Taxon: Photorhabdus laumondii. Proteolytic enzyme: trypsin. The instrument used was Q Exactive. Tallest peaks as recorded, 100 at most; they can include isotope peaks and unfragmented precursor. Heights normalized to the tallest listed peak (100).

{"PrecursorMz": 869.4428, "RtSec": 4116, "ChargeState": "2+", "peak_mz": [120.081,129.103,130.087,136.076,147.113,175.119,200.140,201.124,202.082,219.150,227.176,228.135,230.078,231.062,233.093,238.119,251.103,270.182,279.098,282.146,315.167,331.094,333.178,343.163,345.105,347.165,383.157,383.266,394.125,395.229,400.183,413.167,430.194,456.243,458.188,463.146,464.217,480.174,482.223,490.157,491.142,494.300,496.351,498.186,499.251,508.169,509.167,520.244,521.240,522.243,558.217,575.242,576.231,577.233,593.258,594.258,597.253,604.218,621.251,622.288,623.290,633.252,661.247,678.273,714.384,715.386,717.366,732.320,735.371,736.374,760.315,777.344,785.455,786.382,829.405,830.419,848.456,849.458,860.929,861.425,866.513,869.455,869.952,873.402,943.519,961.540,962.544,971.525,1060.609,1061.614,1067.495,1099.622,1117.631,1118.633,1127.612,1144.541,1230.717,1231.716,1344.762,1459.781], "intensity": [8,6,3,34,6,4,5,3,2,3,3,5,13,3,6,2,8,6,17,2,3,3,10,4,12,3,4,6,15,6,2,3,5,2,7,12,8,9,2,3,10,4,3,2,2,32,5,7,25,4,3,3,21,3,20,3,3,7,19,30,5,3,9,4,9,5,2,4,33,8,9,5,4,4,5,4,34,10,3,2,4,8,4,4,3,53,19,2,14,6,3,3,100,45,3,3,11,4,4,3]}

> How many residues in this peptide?
16 residues long.

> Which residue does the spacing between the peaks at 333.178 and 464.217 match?
The match is methionine (M): gap 131.039, residue mass 131.040.

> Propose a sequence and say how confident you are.
YDDNIGVIILTGMGEK
Match confidence: very high

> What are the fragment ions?
  147.113 y1 +K
  333.178 y3 +GE
  464.217 y4 +M
  521.240 y5 +G
  622.288 y6 +T
  735.371 y7 +L
  848.456 y8 +I
  961.540 y9 +I
  1060.609 y10 +V
  1117.631 y11 +G
  1230.717 y12 +I
  1344.762 y13 +N
  1459.781 y14 +D
  279.098 b2 +YD
  394.125 b3 +D
  508.169 b4 +N
  621.251 b5 +I
  678.273 b6 +G
  777.344 b7 +V
  129.103 y1-H2O
  130.087 y1-NH3
  315.167 y3-H2O
  717.366 y7-H2O
  1099.622 y11-H2O
  490.157 b4-H2O
  491.142 b4-NH3
  661.247 b6-NH3
  760.315 b7-NH3
  873.402 b8-NH3
  251.103 a2
  480.174 a4
  593.258 a5
  860.929 p-NH3^2
  200.140 internal NI-CO
  202.082 internal DN-CO
  227.176 internal II
  228.135 internal NI
  230.078 internal DN
  231.062 internal DD
  270.182 internal IGV
  343.163 internal DNI
  345.105 internal DDN
  383.266 internal IGVI
  400.183 internal DNIG
  458.188 internal DDNI
  136.076 Y immonium
  509.167 b4 isotope
  522.243 y5 isotope
  594.258 a5 isotope
  623.290 y6 isotope
  736.374 y7 isotope
  849.458 y8 isotope
  861.425 p-NH3^2 isotope
  962.544 y9 isotope
  1061.614 y10 isotope
  1118.633 y11 isotope
  1231.716 y12 isotope

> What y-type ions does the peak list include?
y1, y3, y4, y5, y6, y7, y8, y9, y10, y11, y12, y13 and y14.

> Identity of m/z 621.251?
That peak, m/z 621.251, is b5: the first 5 residues (YDDNI), charge 1+.

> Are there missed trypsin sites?
No site was missed.